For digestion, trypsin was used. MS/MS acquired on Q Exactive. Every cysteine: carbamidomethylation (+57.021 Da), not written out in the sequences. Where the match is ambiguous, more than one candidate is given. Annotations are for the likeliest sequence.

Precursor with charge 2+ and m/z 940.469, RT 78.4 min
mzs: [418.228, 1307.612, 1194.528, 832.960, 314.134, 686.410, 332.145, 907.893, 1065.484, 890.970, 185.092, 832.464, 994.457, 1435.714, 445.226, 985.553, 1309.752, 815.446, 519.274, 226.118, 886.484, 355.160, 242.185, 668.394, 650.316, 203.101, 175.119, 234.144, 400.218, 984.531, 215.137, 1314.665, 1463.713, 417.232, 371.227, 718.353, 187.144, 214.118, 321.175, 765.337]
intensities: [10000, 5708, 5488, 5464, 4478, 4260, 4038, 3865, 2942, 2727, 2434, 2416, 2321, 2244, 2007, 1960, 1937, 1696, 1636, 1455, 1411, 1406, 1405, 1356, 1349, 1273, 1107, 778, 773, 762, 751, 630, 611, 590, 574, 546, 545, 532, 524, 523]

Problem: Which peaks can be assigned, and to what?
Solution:
- y2, 234.144
- y3, 321.175
- y4, 418.228
- y5, 519.274
- y6, 650.316
- y7, 765.337
- y9, 994.457
- y10, 1065.484
- y11, 1194.528
- y12, 1307.612
- y13, 1435.714
- y13^2, 718.353
- b2, 203.101
- b3, 332.145
- b4, 445.226
- b6, 686.410
- b7, 815.446
- b8, 886.484
- y4-18, 400.218
- b2-18, 185.092
- b3-18, 314.134
- b6-18, 668.394
- a4, 417.232
- internal LK, 242.185
- internal ELK, 371.227

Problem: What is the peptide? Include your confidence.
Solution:
1. TTELKLEATQDMTPSSK, firm